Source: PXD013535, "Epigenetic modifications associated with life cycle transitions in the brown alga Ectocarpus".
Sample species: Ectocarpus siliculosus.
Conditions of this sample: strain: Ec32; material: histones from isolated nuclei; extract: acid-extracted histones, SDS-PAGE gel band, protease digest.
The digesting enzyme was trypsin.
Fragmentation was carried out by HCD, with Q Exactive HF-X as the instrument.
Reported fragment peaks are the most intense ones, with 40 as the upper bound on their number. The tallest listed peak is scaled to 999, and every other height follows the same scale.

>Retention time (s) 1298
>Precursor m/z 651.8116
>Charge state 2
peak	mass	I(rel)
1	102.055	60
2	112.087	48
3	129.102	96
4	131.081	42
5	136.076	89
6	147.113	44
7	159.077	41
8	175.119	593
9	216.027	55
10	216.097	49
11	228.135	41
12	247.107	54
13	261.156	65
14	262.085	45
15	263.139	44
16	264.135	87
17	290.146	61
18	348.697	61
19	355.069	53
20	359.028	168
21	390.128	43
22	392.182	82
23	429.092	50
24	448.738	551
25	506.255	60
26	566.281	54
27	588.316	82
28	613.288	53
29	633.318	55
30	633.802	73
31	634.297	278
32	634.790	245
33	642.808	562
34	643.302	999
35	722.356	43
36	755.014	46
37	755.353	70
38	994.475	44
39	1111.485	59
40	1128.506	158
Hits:
1. QYDAELHRDR (prob. 95%)
PTMs: none | Cleavages seen: 5 of 9 | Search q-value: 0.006 | Source protein: Large ribosomal subunit protein uL18 C-terminal eukaryotes domain-containing protein (Esi_0062_0008, D8LR22) | Residues: 219-228 | Organism: Ectocarpus siliculosus | Stretches of unproven order: Q1-Y2, A4-E5, L6-R8
Explained peaks:
102.055 imm. E
112.087 imm. R-NH3
136.076 imm. Y
175.119 y1
264.135 a2
290.146 y2
348.697 y5²⁺
390.128 b3-NH3
448.738 y7²⁺
506.255 y8²⁺
566.281 y4-NH3
642.808 precursor-H2O²⁺
643.302 precursor-NH3²⁺
994.475 y8-NH3
1111.485 b9-NH3
1128.506 b9